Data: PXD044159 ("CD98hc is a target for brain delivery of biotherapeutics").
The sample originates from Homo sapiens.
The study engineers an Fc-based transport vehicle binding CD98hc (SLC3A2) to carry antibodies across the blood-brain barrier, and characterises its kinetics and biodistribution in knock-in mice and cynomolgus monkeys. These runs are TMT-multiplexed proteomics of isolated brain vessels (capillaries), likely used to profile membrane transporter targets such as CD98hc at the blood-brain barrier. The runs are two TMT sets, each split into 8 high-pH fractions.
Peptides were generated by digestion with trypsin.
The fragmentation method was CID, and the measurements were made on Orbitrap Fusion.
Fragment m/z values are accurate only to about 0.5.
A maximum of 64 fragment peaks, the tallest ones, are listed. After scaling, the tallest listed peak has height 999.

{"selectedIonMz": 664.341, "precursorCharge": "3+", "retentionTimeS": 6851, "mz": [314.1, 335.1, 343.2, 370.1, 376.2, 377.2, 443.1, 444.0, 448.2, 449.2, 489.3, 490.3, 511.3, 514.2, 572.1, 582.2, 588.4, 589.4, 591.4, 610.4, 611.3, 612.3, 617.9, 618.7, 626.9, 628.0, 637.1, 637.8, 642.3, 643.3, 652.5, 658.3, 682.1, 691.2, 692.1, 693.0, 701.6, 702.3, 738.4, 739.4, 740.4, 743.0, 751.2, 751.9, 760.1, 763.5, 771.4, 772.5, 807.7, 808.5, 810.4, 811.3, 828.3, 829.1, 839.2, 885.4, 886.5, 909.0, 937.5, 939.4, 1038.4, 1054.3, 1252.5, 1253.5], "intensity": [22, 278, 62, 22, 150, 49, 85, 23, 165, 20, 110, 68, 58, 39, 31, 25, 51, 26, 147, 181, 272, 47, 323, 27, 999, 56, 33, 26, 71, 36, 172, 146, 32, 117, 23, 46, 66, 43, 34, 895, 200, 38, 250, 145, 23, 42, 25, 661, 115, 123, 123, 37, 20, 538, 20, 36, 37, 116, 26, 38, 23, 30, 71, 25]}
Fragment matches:
626.9 y10++
739.4 b5+
772.5 b12++
829.1 b13++
335.1 y2+
611.3 y4+
610.4 b4+
448.2 y3+
658.3 prec-H2O+++
808.5 a6+
691.2 b11++ or y11++
909.0 b14++
1252.5 y10+
343.2 b1+
511.3 b3+
612.3 y4+ M+1
939.4 y7+
1054.3 y8+
937.5 b7+
1253.5 y10+ M+1
449.2 y3+ M+1
Best hit: [+229.1629]-LPAVEPTDQAQ[+0.9840]YLC[+57.0215]R
Confidence in the match: medium
Competing matches: [+229.1629]-LPAVEPTDQ[+0.9840]AQYLC[+57.0215]R (very low)
Protein match: Basement membrane-specific heparan sulfate proteoglycan core protein (HSPG2, P98160); Residues: 1920-1934; Taxon: Homo sapiens